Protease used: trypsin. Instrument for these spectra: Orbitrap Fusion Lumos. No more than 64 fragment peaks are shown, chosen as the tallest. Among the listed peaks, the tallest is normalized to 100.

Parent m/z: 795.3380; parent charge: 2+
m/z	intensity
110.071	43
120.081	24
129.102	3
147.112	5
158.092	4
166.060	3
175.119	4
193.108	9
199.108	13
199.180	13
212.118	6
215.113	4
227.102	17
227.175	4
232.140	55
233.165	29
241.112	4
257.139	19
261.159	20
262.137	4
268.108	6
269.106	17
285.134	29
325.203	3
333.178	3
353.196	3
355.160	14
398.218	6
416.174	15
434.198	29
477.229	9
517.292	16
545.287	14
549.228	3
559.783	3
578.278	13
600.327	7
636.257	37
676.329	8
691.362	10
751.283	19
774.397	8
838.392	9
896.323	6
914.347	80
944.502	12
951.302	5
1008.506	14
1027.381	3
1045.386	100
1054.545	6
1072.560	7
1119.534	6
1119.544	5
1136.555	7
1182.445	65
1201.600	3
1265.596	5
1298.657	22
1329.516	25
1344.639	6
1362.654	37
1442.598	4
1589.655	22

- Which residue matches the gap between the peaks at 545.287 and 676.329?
  The difference is 131.042, which corresponds to methionine (M), residue mass 131.040.

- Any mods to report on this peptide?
  None to report.

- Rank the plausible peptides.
  FLFHMYDSDSDGR
Est. probability: 0.99

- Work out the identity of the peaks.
  1045.39 y9, 914.35 y8, 1182.45 y10, 232.14 y2, 110.07 H immonium, 636.26 y6, 434.20 y4, 285.13 internal FH, 233.17 a2, 1329.52 y11, 120.08 F immonium, 261.16 b2, 257.14 internal FH-CO, 751.28 y7, 269.11 internal HM, 517.29 a4, 416.17 internal FHM, 545.29 b4, 676.33 b5, 398.22 internal LFH, 175.12 y1, 1442.60 y12, 158.09 y1-NH3, 215.11 y2-NH3, 241.11 internal HM-CO, 1027.38 y9-H2O, 549.23 y5
Probable second peptide in the scan: ILPEQGLM[+15.9949]LTGSADK, charge 2, m/z 794.92; its peaks: 147.11 y1, 227.18 b2, 262.14 y2, 333.18 y3, 477.23 y5, 578.28 y6, 691.36 y7, 838.39 y8, 1008.51 y10, 1136.56 y11, 1265.60 y12, 1362.65 y13